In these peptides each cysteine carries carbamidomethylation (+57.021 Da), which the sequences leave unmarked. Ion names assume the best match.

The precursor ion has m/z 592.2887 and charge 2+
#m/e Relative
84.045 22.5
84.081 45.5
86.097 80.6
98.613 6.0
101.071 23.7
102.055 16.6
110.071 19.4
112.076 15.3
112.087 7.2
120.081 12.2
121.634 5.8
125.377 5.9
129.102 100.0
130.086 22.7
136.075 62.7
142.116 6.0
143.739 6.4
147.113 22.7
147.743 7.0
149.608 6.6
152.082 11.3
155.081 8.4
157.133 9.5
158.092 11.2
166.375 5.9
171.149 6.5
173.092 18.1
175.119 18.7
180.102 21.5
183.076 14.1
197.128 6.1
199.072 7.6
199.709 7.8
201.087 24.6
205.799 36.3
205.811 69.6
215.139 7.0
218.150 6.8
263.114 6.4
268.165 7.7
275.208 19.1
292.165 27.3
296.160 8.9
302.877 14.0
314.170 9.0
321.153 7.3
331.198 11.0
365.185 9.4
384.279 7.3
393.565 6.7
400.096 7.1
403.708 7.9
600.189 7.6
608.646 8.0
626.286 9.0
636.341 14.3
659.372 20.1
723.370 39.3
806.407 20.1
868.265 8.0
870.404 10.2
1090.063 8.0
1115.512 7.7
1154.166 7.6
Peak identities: y1+ +K (147.113); y2+ +A (218.150); y3+ +M[Oxidation] (365.185); y6+ +GTL (636.341); y7+ +S (723.370); y8+ +M[Oxidation] (870.404); b2+ +EA (201.087); b3+ +L (314.170); y1-H2O+ (129.102); y1-NH3+ (130.086); y7-CH4SO+ (659.372); y8-CH4SO+ (806.407); b2-H2O+ (183.076); b3-H2O+ (296.160); a1+ (102.055); a2+ (173.092); imm E-H2O (84.045); imm K-NH3 (84.081); imm L/I (86.097)
Peptide candidates:
#1 EALM[Oxidation]SGTLM[Oxidation]AK | secure
Formula: C48H86N12O18S2; Monoisotopic mass: 1182.5624 Da; Precursor error: +0.3 ppm; Backbone bonds with an ion: 7 of 10; Protein match: PGC-1 and ERR-induced regulator in muscle protein 1 (Perm1, Q149B8); Residues the ladder does not order: E1-A2, G6-L8

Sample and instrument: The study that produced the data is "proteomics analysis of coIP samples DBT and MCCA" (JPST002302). Organism: Mus musculus. Recorded for this sample: treatment: IgG control pull-down. enzyme=trypsin. Spectra were acquired by HCD fragmentation; the instrument was Q Exactive.